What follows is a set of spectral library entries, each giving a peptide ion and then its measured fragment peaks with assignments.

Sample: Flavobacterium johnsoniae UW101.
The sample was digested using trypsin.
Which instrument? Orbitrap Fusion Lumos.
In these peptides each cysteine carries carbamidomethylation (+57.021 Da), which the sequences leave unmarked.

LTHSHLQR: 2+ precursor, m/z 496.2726
110.070	326	H immonium
142.122	40	?
152.106	22	?
175.118	132	y1
187.143	100	a2
195.087	32	?
215.138	41	b2
221.102	23	internal TH-H2O
225.097	143	internal HS
239.113	111	internal TH
290.160	28	?
303.176	77	y2
308.170	52	?
316.176	48	?
320.679	38	y5 2+
334.186	80	b3-H2O
352.196	72	b3
371.689	36	?
380.202	315	y6-H2O 2+
389.208	591	y6 2+
416.260	129	y3
422.711	21	?
430.726	94	y7-H2O 2+
435.718	37	?
439.228	26	b4
439.731	217	y7 2+
444.723	44	?
456.742	42	?
487.267	99	parent-H2O 2+
536.291	22	y4-NH3
553.318	413	y4
558.275	22	b5-H2O
622.338	59	y5-H2O
623.327	43	y5-NH3
640.349	999	y5
650.333	63	?
759.396	23	y6-H2O
760.384	29	y6-NH3
777.407	334	y6
878.453	56	y7
Confidence in the match: 99%